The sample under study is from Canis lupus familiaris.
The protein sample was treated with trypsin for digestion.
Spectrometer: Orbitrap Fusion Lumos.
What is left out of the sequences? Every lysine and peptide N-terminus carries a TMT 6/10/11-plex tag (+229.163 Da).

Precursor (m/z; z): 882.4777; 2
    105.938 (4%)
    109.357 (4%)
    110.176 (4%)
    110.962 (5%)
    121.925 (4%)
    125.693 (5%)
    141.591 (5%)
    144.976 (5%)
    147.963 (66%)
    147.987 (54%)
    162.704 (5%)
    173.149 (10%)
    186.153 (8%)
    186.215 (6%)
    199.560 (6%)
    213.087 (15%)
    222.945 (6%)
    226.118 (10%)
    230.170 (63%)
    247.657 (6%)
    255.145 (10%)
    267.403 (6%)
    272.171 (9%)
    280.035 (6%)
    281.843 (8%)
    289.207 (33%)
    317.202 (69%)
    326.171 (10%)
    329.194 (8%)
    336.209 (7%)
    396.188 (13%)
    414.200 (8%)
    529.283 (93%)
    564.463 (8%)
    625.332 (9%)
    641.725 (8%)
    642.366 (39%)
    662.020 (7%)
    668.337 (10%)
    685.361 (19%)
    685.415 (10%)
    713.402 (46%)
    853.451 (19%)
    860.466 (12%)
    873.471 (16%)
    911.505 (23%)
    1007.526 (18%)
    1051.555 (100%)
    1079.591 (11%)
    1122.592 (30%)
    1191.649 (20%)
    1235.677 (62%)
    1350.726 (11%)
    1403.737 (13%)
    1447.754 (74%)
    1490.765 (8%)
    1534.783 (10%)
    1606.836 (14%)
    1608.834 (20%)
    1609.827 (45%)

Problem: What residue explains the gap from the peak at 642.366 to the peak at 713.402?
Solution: Between the peaks lies a gap of 71.036, matching alanine (A), for which the residue mass is 71.037.

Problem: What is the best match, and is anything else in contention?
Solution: SPDLAPTPAPQSTPR (almost certain, 99%)

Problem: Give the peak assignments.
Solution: 213.087 [PD internal]; 226.118 [PQ internal]; 230.170 [whole tag]; 255.145 [y2-NH3+]; 272.171 [y2+]; 289.207 [a1+]; 317.202 [b1+]; 326.171 [PDL internal]; 414.200 [PQST internal]; 529.283 [b3+]; 642.366 [b4+]; 668.337 [y6-NH3+]; 685.361 [y6+]; 713.402 [b5+]; 853.451 [y8+]; 873.471 [precursor-H2O++]; 911.505 [b7+]; 1051.555 [y10+]; 1079.591 [b9+]; 1122.592 [y11+]; 1235.677 [y12+]; 1447.754 [y14+]

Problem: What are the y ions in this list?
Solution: y2, y6, y8, y10, y11, y12 and y14.

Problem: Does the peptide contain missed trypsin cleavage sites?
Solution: The peptide contains none.

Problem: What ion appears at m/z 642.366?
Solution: m/z 642.366 is identified as b4+, representing the first 4 residues (SPDL), charge 1+.

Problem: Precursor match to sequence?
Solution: Theoretical m/z = 882.4781, thus error = -0.5 ppm.